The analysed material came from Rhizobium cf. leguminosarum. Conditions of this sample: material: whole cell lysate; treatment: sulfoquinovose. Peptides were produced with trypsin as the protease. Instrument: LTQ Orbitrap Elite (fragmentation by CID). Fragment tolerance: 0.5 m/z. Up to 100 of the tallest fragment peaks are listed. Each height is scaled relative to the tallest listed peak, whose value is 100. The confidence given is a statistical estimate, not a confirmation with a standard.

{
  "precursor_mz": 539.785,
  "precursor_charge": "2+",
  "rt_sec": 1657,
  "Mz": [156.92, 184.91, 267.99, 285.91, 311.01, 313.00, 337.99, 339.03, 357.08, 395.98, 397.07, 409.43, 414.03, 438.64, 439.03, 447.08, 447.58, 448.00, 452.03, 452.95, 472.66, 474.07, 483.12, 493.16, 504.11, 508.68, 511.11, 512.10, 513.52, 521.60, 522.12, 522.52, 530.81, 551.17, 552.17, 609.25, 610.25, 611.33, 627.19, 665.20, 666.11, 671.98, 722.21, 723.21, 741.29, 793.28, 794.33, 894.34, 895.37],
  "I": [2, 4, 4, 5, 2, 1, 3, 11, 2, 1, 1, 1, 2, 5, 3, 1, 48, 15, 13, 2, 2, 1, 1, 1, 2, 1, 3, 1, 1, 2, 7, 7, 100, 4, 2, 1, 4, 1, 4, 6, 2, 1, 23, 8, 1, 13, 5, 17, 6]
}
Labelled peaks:
- p-H2O 2+, 530.81
- y8 2+, 447.58
- y6, 722.21
- y8, 894.34
- y3, 452.03
- y7, 793.28
- b4-H2O, 339.03
- y5, 665.20
- y8 isotope, 895.37
- y8-H2O 2+, 438.64
- y7 isotope, 794.33
- b3, 285.91
- b7, 627.19
- y4, 551.17
- b3-H2O, 267.99
- b7-NH3, 610.25
- b2, 184.91
- y2, 337.99
- b6-NH3, 511.11
- b4, 357.08
- y5 isotope, 666.11
- y3 isotope, 452.95
- y4 isotope, 552.17
- b8, 741.29
- b7-NH3 isotope, 611.33
- b6-NH3 isotope, 512.10
Best candidate: ALTAGNVNYR [very strong, 99%]
Monoisotopic mass: 1077.5567 Da
Backbone bonds with an ion: 7 of 9
Source protein: Large ribosomal subunit protein bL27 (rpmA, B5ZUD9)
Neutral mass: 1077.555 Da
Specificity: one end was not made by the enzyme
Order taken from the database: A1-L2, Y9-R10